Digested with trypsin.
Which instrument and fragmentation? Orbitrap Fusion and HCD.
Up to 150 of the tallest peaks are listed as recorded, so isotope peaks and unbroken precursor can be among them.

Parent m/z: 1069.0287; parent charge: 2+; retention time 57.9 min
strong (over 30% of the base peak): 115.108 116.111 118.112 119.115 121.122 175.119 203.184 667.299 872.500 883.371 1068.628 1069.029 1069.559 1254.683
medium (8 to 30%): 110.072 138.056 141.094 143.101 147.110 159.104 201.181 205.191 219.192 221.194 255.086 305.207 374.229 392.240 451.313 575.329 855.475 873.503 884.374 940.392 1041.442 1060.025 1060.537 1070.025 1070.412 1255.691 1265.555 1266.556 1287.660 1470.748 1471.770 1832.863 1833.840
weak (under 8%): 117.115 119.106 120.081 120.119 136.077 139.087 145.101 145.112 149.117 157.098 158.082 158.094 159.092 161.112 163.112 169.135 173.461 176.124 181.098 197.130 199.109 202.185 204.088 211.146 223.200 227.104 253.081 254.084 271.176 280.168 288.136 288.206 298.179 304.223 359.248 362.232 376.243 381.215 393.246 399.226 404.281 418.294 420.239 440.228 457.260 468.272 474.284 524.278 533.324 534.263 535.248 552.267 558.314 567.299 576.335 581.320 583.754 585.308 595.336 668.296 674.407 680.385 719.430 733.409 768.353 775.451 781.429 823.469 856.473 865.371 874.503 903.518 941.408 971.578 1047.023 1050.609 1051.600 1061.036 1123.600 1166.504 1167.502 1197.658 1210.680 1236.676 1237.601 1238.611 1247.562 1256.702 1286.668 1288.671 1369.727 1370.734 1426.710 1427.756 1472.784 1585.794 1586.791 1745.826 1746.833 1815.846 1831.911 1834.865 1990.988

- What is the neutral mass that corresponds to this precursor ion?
  2136.043 Da, found by subtracting 1.00728 from the m/z and multiplying the difference by 2.

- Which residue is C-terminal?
  Arginine, symbol R.

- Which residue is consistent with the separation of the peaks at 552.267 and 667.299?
  The step is 115.032; aspartate (D) has residue mass 115.027 and matches it.

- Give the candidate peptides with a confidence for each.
  [+304.2054]-SC[+57.0215]DTDGEPVPTVTWLR
Est. probability: 0.98

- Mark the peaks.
  y1+ +R = 175.119; y2+ +L = 288.206; y3+ +W = 474.284; y4+ +T = 575.329; y5+ +V = 674.407; y6+ +T = 775.451; y7+ +P = 872.500; y8+ +V = 971.578; y10+ +EP = 1197.658; y11+ +G = 1254.683; y12+ +D = 1369.727; y13+ +T = 1470.748; y14+ +D = 1585.794; y15+ +C[+57.0215] = 1745.826; b1+ +[+304.2054]-S = 392.240; b2+ +C[+57.0215] = 552.267; b3+ +D = 667.299; b4+ +T = 768.353; b5+ +D = 883.371; b6+ +G = 940.392; b8+ +EP = 1166.504; b9+ +V = 1265.555; y1-NH3+ = 158.094; y2-NH3+ = 271.176; y3-NH3+ = 457.260; y4-NH3+ = 558.314; y7-NH3+ = 855.475; y9-H2O+ = 1050.609; y11-H2O+ = 1236.676; b2-H2O+ = 534.263; b5-H2O+ = 865.371; b9-H2O+ = 1247.562; a2+ = 524.278; p-H2O++ = 1060.025; p++ = 1069.029; int. PV-CO = 169.135; int. PT-H2O = 181.098; int. PV = 197.130; int. PT = 199.109; int. EP = 227.104; int. VPT-H2O = 280.168; int. TW = 288.136; int. VPT = 298.179; int. PTVT = 399.226; int. PTVTW = 585.308; imm(W) = 159.092; reporter ion = 115.108; reporter ion = 116.111; reporter ion = 117.115; reporter ion = 118.112; reporter ion = 119.106; reporter ion = 119.115; reporter ion = 120.119; reporter ion = 121.122; y1+ iso1 = 176.124; b1+ iso1 = 393.246; y4+ iso1 = 576.335; b3+ iso1 = 668.296; y7-NH3+ iso1 = 856.473; y7+ iso1 = 873.503; y7+ iso2 = 874.503; b5+ iso1 = 884.374; b8+ iso1 = 1167.502; y11+ iso1 = 1255.691; y11+ iso2 = 1256.702; b9+ iso1 = 1266.556; y12+ iso1 = 1370.734; y14+ iso1 = 1586.791; y15+ iso1 = 1746.833

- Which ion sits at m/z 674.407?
  The annotation at m/z 674.407 is y5+, which stands for the last 5 residues (VTWLR), charge 1+.

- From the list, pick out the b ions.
  b1, b2, b3, b4, b5, b6, b8 and b9.

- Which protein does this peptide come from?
  Titin (A0A480SN35), residues 27356 to 27371 (other genes whose proteins hold it: 18).